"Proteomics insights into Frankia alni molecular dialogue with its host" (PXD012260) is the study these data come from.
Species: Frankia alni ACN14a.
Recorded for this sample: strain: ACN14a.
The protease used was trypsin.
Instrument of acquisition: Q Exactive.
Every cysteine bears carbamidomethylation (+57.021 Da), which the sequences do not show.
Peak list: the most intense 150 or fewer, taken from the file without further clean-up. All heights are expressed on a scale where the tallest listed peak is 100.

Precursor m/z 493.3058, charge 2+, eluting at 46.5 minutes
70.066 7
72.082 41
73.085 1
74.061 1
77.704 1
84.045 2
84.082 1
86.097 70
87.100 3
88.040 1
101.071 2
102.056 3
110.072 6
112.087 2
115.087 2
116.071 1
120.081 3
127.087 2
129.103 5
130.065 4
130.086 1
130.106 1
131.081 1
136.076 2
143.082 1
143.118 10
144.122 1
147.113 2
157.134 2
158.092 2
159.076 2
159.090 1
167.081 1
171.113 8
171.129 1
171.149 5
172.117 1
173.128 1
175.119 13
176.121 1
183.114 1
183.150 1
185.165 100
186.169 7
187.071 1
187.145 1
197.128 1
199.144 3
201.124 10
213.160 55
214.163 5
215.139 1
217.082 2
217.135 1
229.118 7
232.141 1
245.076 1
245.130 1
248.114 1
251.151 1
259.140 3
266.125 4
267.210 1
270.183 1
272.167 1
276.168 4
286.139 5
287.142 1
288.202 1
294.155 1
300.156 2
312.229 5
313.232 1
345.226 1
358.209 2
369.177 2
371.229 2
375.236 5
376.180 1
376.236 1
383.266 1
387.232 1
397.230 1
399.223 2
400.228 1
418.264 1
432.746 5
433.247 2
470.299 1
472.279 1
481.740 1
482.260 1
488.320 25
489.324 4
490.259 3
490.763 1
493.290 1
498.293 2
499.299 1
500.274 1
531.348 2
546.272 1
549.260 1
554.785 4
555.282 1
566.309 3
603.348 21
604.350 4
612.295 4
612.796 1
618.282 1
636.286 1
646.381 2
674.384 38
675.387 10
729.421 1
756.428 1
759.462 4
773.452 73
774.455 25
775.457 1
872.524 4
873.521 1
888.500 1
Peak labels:
175.12 → y1 +R
276.17 → y2 +T
375.24 → y3 +V
488.32 → y4 +L
603.35 → y5 +D
674.38 → y6 +A
773.45 → y7 +V
387.23 → y7^2
872.52 → y8 +V
213.16 → b2 +LV
312.23 → b3 +V
383.27 → b4 +A
498.29 → b5 +D
158.09 → y1-NH3
259.14 → y2-NH3
358.21 → y3-NH3
756.43 → y7-NH3
185.17 → a2
470.30 → a5
143.12 → int(VA-CO)
159.08 → int(AD-CO)
171.11 → int(VA)
171.15 → int(VV-CO)
173.13 → int(VT-CO)
183.11 → int(VT-H2O)
187.07 → int(AD)
199.14 → int(VV)
201.12 → int(VT)
229.12 → int(DL)
270.18 → int(VVA)
286.14 → int(VAD)
300.16 → int(ADL)
399.22 → int(VADL)
72.08 → imm V
74.06 → imm T
86.10 → imm L/I
88.04 → imm D
112.09 → imm R-NH3
73.09 → imm V+i
87.10 → imm L/I+i
144.12 → int(VA-CO)+i
172.12 → int(VA)+i
176.12 → y1+i
186.17 → a2+i
214.16 → b2+i
287.14 → int(VAD)+i
313.23 → b3+i
376.24 → y3+i
400.23 → int(VADL)+i
489.32 → y4+i
499.30 → b5+i
604.35 → y5+i
675.39 → y6+i
774.46 → y7+i
775.46 → y7+2i
873.52 → y8+i
Sequence: LVVADLVTR, probability 0.99
Chemical formula: C44H80N12O13; Monoisotopic mass: 984.5968 Da; Matched intensity: 84%; Bond coverage: 8 of 8; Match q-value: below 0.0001; Protein match: Uncharacterized protein (FRAAL5750, Q0RDT4); Location: 382-390; Protein's organism: Frankia alni